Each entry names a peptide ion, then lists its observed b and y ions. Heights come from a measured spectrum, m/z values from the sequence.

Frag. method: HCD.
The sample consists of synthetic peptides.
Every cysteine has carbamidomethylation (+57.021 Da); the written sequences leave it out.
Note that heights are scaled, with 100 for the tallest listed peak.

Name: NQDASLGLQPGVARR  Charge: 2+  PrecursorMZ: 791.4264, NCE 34
* 175.119 / 33.01 <y1+>
* 243.109 / 18.99 <b2+>
* 358.136 / 22.00 <b3+>
* 429.173 / 10.00 <b4+>
* 477.286 / 6.00 <y9++>
* 516.205 / 7.00 <b5+>
* 533.828 / 4.00 <y10++>
* 577.344 / 3.00 <y11++>
* 612.862 / 100.00 <y12++>
* 655.400 / 18.99 <y6+>
* 670.376 / 9.00 <y13++>
* 686.310 / 3.00 <b7+>
* 953.564 / 7.00 <y9+>
* 1339.744 / 4.00 <y13+>
* 1407.734 / 3.00 <b14+>

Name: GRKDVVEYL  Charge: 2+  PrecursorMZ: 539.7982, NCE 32
* 132.102 / 17.00 <y1+>
* 214.130 / 2.00 <b2+>
* 278.664 / 3.00 <b5++>
* 295.165 / 46.00 <y2+>
* 328.198 / 6.00 <b6++>
* 342.225 / 2.00 <b3+>
* 392.719 / 11.00 <b7++>
* 457.252 / 21.00 <b4+>
* 474.251 / 15.00 <b8++>
* 556.320 / 26.00 <b5+>
* 655.389 / 34.01 <b6+>
* 784.431 / 100.00 <b7+>
* 947.495 / 16.00 <b8+>

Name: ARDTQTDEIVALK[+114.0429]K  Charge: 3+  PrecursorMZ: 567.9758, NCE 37
* 147.113 / 8.00 <y1+>
* 228.146 / 2.00 <b2+>
* 286.643 / 3.00 <b5++>
* 336.724 / 1.00 <y5++>
* 337.167 / 2.00 <b6++>
* 343.172 / 4.00 <b3+>
* 389.251 / 50.00 <y2+>
* 394.680 / 3.00 <b7++>
* 444.220 / 9.00 <b4+>
* 459.202 / 3.00 <b8++>
* 502.335 / 29.00 <y3+>
* 572.279 / 24.00 <b5+>
* 573.372 / 58.98 <y4+>
* 672.440 / 50.00 <y5+>
* 673.326 / 9.00 <b6+>
* 785.524 / 7.00 <y6+>
* 788.353 / 64.99 <b7+>
* 914.567 / 3.00 <y7+>
* 917.396 / 100.00 <b8+>
* 1029.594 / 1.00 <y8+>
* 1030.480 / 20.00 <b9+>
* 1200.585 / 2.00 <b11+>

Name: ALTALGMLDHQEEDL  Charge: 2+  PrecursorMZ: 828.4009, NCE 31
* 132.102 / 18.75 <y1+>
* 185.128 / 64.60 <b2+>
* 247.129 / 26.05 <y2+>
* 286.176 / 71.88 <b3+>
* 357.213 / 72.90 <b4+>
* 376.171 / 3.12 <y3+>
* 470.297 / 16.66 <b5+>
* 527.319 / 6.25 <b6+>
* 633.273 / 4.17 <y5+>
* 640.819 / 2.08 <b12++>
* 658.359 / 7.29 <b7+>
* 705.340 / 1.04 <b13++>
* 770.332 / 28.12 <y6+>
* 885.358 / 18.75 <y7+>
* 998.443 / 23.96 <y8+>
* 1023.529 / 4.17 <b10+>
* 1129.483 / 16.66 <y9+>
* 1151.588 / 6.25 <b11+>
* 1186.505 / 100.00 <y10+>
* 1280.630 / 13.54 <b12+>
* 1299.589 / 33.33 <y11+>
* 1370.626 / 16.66 <y12+>
* 1409.673 / 11.46 <b13+>
* 1471.673 / 15.62 <y13+>
* 1524.700 / 5.21 <b14+>

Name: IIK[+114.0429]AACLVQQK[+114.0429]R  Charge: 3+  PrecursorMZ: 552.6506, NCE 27
* 175.119 / 14.00 <y1+>
* 227.175 / 16.00 <b2+>
* 337.191 / 7.00 <y4++>
* 386.213 / 14.00 <b6++>
* 386.725 / 5.00 <y5++>
* 417.257 / 11.00 <y2+>
* 443.267 / 5.00 <y6++>
* 492.289 / 5.00 <b8++>
* 523.282 / 4.00 <y7++>
* 545.315 / 34.01 <y3+>
* 558.801 / 6.00 <y8++>
* 594.319 / 5.00 <y9++>
* 673.374 / 100.00 <y4+>
* 715.388 / 60.99 <y10++>
* 771.418 / 27.00 <b6+>
* 771.930 / 22.00 <y11++>
* 772.442 / 66.99 <y5+>
* 884.502 / 31.01 <b7+>
* 885.526 / 18.01 <y6+>
* 983.571 / 6.00 <b8+>
* 1116.594 / 5.00 <y8+>